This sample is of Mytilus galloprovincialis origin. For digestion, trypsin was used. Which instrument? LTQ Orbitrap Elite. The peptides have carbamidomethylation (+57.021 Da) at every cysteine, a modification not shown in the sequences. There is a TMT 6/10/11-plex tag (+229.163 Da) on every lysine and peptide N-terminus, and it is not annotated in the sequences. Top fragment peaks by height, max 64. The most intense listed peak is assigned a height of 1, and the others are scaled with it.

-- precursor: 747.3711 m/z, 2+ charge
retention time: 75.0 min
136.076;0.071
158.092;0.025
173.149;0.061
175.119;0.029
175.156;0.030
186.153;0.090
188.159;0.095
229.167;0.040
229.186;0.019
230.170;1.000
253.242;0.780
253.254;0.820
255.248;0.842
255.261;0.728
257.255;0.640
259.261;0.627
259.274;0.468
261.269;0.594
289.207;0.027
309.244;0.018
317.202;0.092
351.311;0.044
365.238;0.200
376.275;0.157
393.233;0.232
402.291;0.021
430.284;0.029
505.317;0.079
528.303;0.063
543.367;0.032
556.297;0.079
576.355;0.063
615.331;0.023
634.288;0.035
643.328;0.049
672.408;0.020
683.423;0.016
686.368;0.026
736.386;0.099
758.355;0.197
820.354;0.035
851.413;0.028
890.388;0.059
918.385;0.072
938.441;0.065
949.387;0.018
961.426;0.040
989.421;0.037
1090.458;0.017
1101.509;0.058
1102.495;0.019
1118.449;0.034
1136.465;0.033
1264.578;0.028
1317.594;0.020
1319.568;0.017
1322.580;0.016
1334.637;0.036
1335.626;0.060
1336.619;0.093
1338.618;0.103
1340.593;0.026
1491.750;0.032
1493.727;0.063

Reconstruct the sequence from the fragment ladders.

The precursor's neutral mass is 1492.728 Da, given m/z 747.3711 and charge 2+.

y series, C-terminal end first, starting from the mass of water plus a proton (19.018):
y1 376.275: +357.257 = K(+229.16)
y2 505.317: +129.042 = E
y3 576.355: +71.038 = A
y4 736.386: +160.031 = C(+57.02)
y5 851.413: +115.027 = D
y6 938.441: +87.028 = S
y7 1101.509: +163.068 = Y
MH+ minus the last y ion: 392.23 = Y with the terminal +229.16

Stepping through the b ions from the N-terminus, beginning from a proton (1.007):
b1 393.233: +392.226 = Y with the terminal +229.16
b2 556.297: +163.064 = Y
b3 643.328: +87.031 = S
b4 758.355: +115.027 = D
b5 918.385: +160.030 = C(+57.02)
b6 989.421: +71.036 = A
Between the last b ion and the whole peptide (MH+ - H2O): 486.30 = a gap that may be E + K(+229.16) (this step gives no order)

YYSDCAEK matches; calculated mass 1492.727 Da.

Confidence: 99%
Explained peaks:
230.170 intact tag
393.233 b1
365.238 a1
758.355 b4
376.275 y1
736.386 y4
505.317 y2
556.297 b2
918.385 b5
136.076 Imm-Y
938.441 y6
576.355 y3
1493.727 prec
528.303 a2
890.388 a5
1101.509 y7
643.328 b3
961.426 a6
989.421 b6
851.413 y5
615.331 a3
Likely also present: SLLEGEGSSGGGGR, charge 2, m/z 746.38; its peaks: y1 175.119, b2 430.284, b3 543.367, y8 634.288, b4 672.408, y10 820.354